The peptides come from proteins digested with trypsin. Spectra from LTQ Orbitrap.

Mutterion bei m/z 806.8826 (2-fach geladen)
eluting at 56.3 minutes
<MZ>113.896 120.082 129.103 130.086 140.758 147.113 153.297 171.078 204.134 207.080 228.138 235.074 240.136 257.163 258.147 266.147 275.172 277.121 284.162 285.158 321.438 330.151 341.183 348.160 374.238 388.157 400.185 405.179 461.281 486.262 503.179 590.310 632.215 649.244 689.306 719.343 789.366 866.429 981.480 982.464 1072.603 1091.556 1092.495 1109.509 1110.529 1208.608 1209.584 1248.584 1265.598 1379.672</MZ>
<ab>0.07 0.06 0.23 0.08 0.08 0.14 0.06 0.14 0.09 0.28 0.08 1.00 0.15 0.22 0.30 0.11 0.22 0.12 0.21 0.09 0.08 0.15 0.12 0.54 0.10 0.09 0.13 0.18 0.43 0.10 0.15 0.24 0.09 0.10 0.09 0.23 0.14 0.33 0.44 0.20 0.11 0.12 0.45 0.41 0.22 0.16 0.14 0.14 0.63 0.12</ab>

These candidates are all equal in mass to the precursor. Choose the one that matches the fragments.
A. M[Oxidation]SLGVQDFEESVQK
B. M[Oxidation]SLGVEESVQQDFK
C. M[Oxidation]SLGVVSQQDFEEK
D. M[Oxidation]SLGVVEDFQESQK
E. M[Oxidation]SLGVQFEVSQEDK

The answer is A. The b and y ion matches total 12 for A, 6 for B, 6 for C, 7 for D and 6 for E.

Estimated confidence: confident, 99%
Peaks accounted for:
- 120.082: immonium F
- 129.103: y1-H2O
- 130.086: y1-NH3
- 147.113: y1
- 171.078: b2-CH4SO
- 207.080: a2
- 235.074: b2
- 258.147: y2-NH3
- 275.172: y2
- 284.162: b3-CH4SO
- 285.158: GVQ internal
- 330.151: b3-H2O
- 341.183: b4-CH4SO
- 348.160: b3
- 374.238: y3
- 400.185: GVQD internal
- 405.179: b4
- 461.281: y4
- 590.310: y5
- 719.343: y6
- 866.429: y7
- 1092.495: y9-NH3
- 1109.509: y9
- 1248.584: y11-NH3
- 1265.598: y11